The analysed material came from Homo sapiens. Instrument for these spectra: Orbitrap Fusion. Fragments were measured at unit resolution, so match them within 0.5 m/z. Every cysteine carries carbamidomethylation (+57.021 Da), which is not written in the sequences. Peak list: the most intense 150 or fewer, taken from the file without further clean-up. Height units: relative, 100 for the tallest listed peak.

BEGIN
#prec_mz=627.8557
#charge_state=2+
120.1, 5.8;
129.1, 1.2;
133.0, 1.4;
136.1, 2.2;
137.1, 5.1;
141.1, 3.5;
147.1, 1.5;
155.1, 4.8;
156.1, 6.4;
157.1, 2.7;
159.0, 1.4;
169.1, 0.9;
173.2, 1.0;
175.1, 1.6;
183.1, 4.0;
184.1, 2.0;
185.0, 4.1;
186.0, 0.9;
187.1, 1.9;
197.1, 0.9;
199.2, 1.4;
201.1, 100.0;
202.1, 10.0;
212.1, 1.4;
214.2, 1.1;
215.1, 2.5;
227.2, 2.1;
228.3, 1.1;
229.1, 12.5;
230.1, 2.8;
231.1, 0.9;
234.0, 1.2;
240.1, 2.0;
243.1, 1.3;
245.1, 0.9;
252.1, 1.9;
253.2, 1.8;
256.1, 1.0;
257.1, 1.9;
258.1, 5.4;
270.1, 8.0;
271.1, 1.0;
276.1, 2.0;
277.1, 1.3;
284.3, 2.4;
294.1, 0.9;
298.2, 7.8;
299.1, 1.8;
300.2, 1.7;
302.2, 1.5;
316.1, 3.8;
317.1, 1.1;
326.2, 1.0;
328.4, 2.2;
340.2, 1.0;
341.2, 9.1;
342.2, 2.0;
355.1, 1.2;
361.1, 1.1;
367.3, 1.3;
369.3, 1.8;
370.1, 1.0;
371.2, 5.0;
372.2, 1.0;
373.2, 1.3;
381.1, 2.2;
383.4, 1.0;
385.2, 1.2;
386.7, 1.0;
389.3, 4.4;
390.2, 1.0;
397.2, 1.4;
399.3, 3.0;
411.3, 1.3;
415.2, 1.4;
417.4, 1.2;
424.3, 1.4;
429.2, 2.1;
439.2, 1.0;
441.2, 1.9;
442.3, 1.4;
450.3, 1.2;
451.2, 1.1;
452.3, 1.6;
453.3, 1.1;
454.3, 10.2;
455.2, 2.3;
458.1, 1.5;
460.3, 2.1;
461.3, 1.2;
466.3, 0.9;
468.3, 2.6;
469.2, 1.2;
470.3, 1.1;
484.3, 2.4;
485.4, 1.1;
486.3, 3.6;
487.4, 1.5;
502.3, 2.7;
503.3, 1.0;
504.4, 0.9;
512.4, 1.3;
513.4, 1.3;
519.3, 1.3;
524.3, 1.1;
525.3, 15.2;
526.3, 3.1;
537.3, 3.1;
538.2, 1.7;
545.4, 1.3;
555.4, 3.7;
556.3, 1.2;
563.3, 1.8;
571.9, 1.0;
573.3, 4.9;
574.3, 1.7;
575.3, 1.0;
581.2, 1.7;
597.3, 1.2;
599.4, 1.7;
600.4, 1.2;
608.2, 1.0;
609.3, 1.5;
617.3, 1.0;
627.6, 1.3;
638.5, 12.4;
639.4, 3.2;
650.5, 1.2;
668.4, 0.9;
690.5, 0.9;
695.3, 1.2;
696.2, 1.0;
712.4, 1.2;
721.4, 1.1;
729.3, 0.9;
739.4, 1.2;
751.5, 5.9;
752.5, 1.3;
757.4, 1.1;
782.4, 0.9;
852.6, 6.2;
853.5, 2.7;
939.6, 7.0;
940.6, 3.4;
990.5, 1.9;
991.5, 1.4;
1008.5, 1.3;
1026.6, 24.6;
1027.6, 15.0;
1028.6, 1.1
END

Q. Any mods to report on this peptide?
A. Yes. Reportable: a heavy SILAC label on K12.

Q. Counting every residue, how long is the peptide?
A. 12 amino acid residues.

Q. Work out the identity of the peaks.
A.
201.1,a2
1026.6,y10
525.3,y5
1027.6,y10+i
229.1,b2
638.5,y6
454.3,y4
341.2,y3
270.1,y2
298.2,b3-H2O
939.6,y9
852.6,y8
751.5,y7
137.1,y1-H2O
155.1,y1
316.1,b3
486.3,b5-H2O
940.6,y9+i
639.4,y6+i
526.3,y5+i
853.5,y8+i
455.2,y4+i
487.4,b5-H2O+i
752.5,y7+i

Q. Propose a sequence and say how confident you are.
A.
1. DISSTLIALADK[Label:13C(6)15N(2)] (prob. 99%)